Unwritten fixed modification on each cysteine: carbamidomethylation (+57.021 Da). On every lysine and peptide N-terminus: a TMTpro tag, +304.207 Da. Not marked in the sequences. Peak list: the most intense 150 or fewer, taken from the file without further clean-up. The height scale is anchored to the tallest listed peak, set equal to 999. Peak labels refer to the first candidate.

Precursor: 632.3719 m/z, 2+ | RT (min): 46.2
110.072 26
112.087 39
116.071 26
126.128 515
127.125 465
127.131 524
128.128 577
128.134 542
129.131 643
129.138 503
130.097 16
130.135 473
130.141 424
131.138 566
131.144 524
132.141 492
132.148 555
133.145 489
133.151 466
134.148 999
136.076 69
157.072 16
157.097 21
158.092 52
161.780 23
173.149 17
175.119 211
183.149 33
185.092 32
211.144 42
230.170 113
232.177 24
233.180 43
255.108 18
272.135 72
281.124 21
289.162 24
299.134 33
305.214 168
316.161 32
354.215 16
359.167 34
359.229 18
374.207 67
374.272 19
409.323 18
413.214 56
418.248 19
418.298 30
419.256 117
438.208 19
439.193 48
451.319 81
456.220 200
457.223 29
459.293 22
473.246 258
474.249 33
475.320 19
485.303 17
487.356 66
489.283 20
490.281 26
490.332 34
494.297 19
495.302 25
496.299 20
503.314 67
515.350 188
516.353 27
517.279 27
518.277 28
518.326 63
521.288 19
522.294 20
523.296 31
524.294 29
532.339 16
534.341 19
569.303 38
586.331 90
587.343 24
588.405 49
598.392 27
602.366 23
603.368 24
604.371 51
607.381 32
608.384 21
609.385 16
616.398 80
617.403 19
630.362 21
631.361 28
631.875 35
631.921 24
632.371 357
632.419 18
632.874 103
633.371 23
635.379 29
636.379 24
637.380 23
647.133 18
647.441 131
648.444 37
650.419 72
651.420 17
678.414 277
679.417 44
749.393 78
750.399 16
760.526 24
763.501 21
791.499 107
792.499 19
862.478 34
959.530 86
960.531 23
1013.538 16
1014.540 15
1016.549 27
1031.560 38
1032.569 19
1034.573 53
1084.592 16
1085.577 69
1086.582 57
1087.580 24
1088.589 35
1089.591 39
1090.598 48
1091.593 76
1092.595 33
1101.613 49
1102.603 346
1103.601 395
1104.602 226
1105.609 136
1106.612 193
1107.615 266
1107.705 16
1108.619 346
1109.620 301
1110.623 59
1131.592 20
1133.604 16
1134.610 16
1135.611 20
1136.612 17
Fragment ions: 175.12 [y1+ +R], 289.16 [y2+ +N], 473.25 [y4+ +PS], 586.33 [y5+ +I], 749.39 [y6+ +Y], 862.48 [y7+ +L], 515.35 [b2+ +PL], 678.41 [b3+ +Y], 791.50 [b4+ +I], 158.09 [y1-NH3+], 272.14 [y2-NH3+], 359.17 [y3-NH3+], 456.22 [y4-NH3+], 569.30 [y5-NH3+], 374.27 [a1+], 487.36 [a2+], 650.42 [a3+], 763.50 [a4+], 632.37 [parent++], 281.12 [int PSN-H2O], 299.13 [int PSN], 374.21 [int YIP], 112.09 [R-NH3 immonium], 136.08 [Y immonium], 305.21 [intact tag], 126.13 [tag reporter], 127.13 [tag reporter], 127.13 [tag reporter], 128.13 [tag reporter], 128.13 [tag reporter], 129.13 [tag reporter], 129.14 [tag reporter], 130.14 [tag reporter], 130.14 [tag reporter], 131.14 [tag reporter], 131.14 [tag reporter], 132.14 [tag reporter], 132.15 [tag reporter], 133.15 [tag reporter], 133.15 [tag reporter], 134.15 [tag reporter], 457.22 [y4-NH3+ isotope], 474.25 [y4+ isotope], 516.35 [b2+ isotope], 632.87 [parent++ isotope], 633.37 [parent++ 2nd isotope], 651.42 [a3+ isotope], 679.42 [b3+ isotope], 750.40 [y6+ isotope], 792.50 [b4+ isotope]
Likeliest peptide: PLYIPSNR [0.99]
Modifications: only the fixed ones
Formula: C52[13C]7H95N13[15N]2O15
Theoretical neutral mass: 1262.7308 Da
Mass error: -1.2 ppm
Explained intensity: 69%
Bonds covered: 6 of 7
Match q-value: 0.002
From protein: Glucosidase 2 subunit beta (PRKCSH, P14314)
Observed mass: 1262.729 Da

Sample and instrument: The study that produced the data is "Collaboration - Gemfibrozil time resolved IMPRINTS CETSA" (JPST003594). Taxonomy: Homo sapiens. Sample details: strain: PC3; fraction: 17. Digested with trypsin. Spectra were recorded on Q Exactive using HCD fragmentation.